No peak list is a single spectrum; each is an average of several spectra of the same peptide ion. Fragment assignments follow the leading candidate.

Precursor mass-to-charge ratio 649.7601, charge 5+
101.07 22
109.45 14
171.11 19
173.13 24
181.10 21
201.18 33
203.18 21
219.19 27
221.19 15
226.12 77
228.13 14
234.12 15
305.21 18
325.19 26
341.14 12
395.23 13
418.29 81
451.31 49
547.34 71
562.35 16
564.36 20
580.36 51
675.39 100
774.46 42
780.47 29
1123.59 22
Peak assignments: 451.31: y1, 580.36: y2, 780.47: y4, 418.29: b1, 547.34: b2, 675.39: b3, 774.46: b4, 1123.59: b7, 562.35: y2-H2O, 226.12: int(PQ), 228.13: int(QV), 325.19: int(PQV), 341.14: int(DPQ), 101.07: Q immonium, 305.21: tag ion
Top candidate: (itraq8)-LEQVFSDPQVLNFFANPTITVEK(itraq8) 0.90
Molecular formula: C136[13C]14H234N34[15N]2O43 | Calculated mass: 3243.7641 Da | Bonds covered: 8 of 22 | From protein: ATP synthase subunit delta, chloroplastic (ATPD, Q9SSS9) | Taxon: Arabidopsis thaliana | Order taken from the database: F5-D7, P8-I19, T20-V21

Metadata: Source species: Arabidopsis thaliana. Dissociation method: HCD.